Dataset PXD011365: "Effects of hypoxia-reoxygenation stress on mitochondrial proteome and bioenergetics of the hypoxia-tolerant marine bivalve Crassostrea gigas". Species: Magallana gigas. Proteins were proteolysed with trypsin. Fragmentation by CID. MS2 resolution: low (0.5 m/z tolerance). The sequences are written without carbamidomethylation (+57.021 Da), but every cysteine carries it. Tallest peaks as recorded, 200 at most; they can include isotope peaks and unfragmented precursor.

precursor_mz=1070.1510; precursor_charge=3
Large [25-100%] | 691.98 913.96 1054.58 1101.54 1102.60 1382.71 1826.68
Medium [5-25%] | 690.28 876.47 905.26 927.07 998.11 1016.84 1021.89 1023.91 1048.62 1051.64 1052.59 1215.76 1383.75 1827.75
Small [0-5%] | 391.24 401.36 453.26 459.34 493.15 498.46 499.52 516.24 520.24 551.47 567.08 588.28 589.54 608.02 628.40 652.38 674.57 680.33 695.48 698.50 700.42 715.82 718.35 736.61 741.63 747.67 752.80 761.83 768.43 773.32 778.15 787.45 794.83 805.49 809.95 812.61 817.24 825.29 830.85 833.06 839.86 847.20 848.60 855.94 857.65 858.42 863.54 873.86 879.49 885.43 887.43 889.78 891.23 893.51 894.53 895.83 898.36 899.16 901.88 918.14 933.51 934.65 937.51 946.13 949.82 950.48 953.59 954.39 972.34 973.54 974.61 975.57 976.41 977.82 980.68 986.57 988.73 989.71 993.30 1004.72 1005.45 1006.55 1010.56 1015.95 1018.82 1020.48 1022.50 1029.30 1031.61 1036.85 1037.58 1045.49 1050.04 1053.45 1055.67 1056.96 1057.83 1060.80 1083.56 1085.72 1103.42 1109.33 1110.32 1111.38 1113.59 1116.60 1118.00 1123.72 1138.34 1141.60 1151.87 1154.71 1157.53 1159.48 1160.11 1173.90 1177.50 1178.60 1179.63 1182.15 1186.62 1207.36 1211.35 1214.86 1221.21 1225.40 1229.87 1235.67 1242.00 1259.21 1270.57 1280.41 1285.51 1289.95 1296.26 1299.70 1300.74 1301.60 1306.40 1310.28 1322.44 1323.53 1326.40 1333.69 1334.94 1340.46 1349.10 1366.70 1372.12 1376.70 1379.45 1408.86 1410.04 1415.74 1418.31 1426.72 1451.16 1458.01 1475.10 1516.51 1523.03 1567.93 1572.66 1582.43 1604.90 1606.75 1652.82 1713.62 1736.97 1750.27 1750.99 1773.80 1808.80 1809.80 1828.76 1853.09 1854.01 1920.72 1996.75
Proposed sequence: TGGSSNADDEDQYGDSNIPAIPAQDLTDTIK, 0.90
Modified residues: none | Elemental formula: C132H206N36O57 | Monoisotopic mass: 3207.4328 Da | Mass error: -0.5 ppm | Bond coverage: 4 of 30 | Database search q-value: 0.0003 | Observed mass: 3207.431 Da | Residues the ladder does not order: T1-N17, P19-A20, P22-K31
Identified fragments: 1101.54 y10, 1382.71 y13, 691.98 y13^2+, 1713.62 b17, 1826.68 b18, 913.96 b18^2+, 998.11 b20^2+, 1054.58 b21^2+, 1083.56 y10-18, 1322.44 b13-18, 1379.45 b14-18, 1102.60 y10 isotope, 1383.75 y13 isotope, 1827.75 b18 isotope